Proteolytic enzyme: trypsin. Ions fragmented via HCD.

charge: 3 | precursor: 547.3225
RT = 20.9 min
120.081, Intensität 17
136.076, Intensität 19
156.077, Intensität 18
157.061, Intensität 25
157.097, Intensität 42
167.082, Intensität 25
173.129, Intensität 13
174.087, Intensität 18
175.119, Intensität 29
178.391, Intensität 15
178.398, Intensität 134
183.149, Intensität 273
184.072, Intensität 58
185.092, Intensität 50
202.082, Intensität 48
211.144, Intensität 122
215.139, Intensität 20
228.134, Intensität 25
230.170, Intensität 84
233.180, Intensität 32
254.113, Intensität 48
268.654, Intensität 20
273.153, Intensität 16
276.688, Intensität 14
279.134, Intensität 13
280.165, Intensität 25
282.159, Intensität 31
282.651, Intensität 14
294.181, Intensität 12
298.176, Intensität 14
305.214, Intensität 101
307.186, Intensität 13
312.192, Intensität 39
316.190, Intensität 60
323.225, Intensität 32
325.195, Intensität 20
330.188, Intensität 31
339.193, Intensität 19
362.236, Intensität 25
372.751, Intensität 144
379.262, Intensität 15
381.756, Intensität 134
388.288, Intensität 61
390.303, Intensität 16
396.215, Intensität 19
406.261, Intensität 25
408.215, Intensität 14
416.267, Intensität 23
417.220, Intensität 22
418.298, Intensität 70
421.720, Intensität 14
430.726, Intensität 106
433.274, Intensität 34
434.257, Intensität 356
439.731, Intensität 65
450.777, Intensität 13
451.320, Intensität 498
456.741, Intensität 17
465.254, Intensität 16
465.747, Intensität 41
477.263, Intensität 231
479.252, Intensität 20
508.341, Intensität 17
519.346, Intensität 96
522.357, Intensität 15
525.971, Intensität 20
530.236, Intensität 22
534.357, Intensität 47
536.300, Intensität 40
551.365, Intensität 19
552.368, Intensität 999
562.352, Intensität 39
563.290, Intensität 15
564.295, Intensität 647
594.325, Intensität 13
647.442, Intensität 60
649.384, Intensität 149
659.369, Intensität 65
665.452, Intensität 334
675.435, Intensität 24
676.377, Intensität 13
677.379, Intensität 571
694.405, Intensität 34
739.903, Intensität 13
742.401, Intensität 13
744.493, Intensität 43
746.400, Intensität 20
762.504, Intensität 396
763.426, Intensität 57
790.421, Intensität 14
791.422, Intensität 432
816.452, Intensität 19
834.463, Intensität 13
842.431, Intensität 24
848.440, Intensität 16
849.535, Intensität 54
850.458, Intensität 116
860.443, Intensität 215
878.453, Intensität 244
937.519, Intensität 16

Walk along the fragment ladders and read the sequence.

Precursor m/z 547.3225 at 3+ works out to 1638.946 Da neutral mass.

Beginning at water plus a proton (19.018), read the y ions from the C-terminus:
y1 451.320: +432.302 = K(+304.21)
y2 552.368: +101.048 = T
y3 665.452: +113.084 = L/I
y4 762.504: +97.052 = P
y5 849.535: +87.031 = S
Step from the last y ion to MH+: 790.42 = an open gap

b series, read from the N-terminus, beginning at a proton (1.007):
b1 362.236: +361.229 = G with the terminal +304.21
b2 477.263: +115.027 = D
b3 564.295: +87.032 = S
b4 677.379: +113.084 = L/I
b5 791.422: +114.043 = N
b6 878.453: +87.031 = S

Match: [TMTpro]-GDSLNSPLTK[TMTpro], calculated mass 1638.944 Da. Note that the steps do not separate L from I.

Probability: 99%
Ion assignments:
157.097  internal SP-28
167.082  internal SP-18
174.087  internal NS-28
183.149  internal PL-28
184.072  internal NS-18
185.092  internal SP
202.082  internal NS
211.144  internal PL
215.139  internal LT
228.134  internal LN
276.688  y2^2
280.165  internal SPL-18
294.181  internal PLT-18
298.176  internal SPL
305.214  cleaved tag
312.192  internal PLT
362.236  b1
372.751  y4-18^2
381.756  y4^2
416.267  y5-18^2
451.320  y1
477.263  b2
534.357  y2-18
536.300  a3
552.368  y2
564.295  b3
647.442  y3-18
649.384  a4
659.369  b4-18
665.452  y3
677.379  b4
744.493  y4-18
762.504  y4
763.426  a5
791.422  b5
849.535  y5
850.458  a6
860.443  b6-18
878.453  b6